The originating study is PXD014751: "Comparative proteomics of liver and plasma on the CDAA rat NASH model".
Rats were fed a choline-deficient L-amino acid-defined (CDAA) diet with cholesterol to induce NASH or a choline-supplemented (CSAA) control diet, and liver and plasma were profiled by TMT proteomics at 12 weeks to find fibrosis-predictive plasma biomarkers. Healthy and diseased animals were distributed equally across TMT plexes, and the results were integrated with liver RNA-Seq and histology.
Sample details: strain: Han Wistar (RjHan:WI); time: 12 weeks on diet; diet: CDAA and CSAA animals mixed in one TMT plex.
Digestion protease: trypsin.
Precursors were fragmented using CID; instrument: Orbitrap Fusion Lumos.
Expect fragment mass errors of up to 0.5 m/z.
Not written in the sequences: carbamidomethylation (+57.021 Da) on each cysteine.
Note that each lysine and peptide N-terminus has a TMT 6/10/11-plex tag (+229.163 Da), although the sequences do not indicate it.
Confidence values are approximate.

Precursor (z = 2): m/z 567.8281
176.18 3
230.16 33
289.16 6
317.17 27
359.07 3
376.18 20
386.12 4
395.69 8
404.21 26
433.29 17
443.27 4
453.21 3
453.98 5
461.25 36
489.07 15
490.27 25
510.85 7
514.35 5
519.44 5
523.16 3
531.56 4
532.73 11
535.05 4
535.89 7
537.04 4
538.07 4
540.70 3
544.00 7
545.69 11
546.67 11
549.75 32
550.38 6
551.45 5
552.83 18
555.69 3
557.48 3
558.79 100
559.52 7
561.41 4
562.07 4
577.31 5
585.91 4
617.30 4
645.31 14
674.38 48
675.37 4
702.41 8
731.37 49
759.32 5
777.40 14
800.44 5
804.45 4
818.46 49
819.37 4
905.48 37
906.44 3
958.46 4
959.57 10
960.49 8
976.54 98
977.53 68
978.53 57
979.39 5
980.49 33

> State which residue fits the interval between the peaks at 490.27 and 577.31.
The residue mass of serine (S) is 87.03, which matches the gap of 87.04.

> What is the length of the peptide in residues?
Its length is 8 residues.

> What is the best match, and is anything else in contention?
SSGPSGGK
P(correct): 99%

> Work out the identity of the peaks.
b1+ 317.17
a2+ or y1+ 376.18
b2-H2O+ 386.12
b2+ 404.21
y2+ or a3+ 433.29
b3-H2O+ 443.27
b3+ 461.25
y3+ 490.27
precursor-H2O++ 558.79
y4+ 577.31
a5+ 617.30
b5+ 645.31
y5+ 674.38
y5+ 13C 675.37
b6+ 702.41
y6+ 731.37
b7+ 759.32
y7-H2O+ 800.44
y7+ 818.46
y7+ 13C 819.37

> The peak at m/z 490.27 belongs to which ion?
Ion: y3+. m/z: 490.27. Corresponds to the last 3 residues (GGK), charge 1+.

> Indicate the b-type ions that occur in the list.
b1, b2, b3, b5, b6 and b7.